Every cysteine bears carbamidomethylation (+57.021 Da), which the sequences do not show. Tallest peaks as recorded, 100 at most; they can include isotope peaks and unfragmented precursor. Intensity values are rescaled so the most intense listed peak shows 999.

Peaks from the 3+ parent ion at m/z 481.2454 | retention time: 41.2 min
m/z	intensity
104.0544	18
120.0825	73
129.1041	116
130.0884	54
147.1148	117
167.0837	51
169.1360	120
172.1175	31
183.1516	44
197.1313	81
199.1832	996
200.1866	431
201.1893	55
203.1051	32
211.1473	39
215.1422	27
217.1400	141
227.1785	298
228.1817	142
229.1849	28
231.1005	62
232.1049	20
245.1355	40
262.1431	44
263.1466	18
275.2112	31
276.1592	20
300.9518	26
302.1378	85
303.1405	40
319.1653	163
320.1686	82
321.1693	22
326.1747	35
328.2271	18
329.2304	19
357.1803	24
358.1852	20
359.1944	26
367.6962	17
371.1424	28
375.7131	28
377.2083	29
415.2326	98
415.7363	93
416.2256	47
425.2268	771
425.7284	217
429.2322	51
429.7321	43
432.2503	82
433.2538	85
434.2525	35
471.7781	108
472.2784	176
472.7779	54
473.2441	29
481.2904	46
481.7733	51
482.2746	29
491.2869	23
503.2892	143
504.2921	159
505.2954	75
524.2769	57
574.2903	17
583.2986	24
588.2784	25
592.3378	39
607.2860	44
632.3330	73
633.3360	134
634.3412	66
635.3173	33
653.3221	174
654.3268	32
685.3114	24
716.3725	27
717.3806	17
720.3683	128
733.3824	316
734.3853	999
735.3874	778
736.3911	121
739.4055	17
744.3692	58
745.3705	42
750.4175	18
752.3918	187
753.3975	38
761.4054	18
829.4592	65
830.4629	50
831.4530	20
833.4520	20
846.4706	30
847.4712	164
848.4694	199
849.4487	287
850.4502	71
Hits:
- QMQLSDFTTDKK, probability 90%
Modifications: none
Theoretical neutral mass: 1440.6919 Da
Error: +15.6 ppm
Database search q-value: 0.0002
Source protein: Class I SAM-dependent RNA methyltransferase (RAK27_17705, A0AAW9JYW0)
Protein's organism: Carnobacterium maltaromaticum
Neutral mass: 1440.714 Da
Stretches of unproven order: Q1-D6, T9-D10
Ions assigned: 104.0544 M immonium; 120.0825 F immonium; 129.1041 y(1)-H2O; 130.0884 y(1)-NH3; 147.1148 y(1); 275.2112 y(2); 371.1424 b(3)-NH3; 491.2869 y(4); 583.2986 y(10)-NH3++; 592.3378 y(5); 685.3114 b(6)-H2O; 739.4055 y(6)
Further peaks fit a co-eluting peptide: LLTEALGDK/2 at m/z 480.28, with 227.1785 b(2); 262.1431 y(2); 319.1653 y(3); 328.2271 b(3); 432.2503 y(4); 503.2892 y(5); 632.3330 y(6); 733.3824 y(7); 846.4706 y(8)

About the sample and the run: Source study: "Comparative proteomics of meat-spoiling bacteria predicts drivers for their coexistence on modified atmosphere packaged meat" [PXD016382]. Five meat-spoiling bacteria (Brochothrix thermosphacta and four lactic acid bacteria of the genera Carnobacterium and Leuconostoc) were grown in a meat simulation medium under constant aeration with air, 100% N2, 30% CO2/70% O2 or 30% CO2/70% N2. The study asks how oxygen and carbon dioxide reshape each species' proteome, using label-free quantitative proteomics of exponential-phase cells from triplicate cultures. The digestion used trypsin. Fragmentation by HCD; spectra measured on Q Exactive HF-X.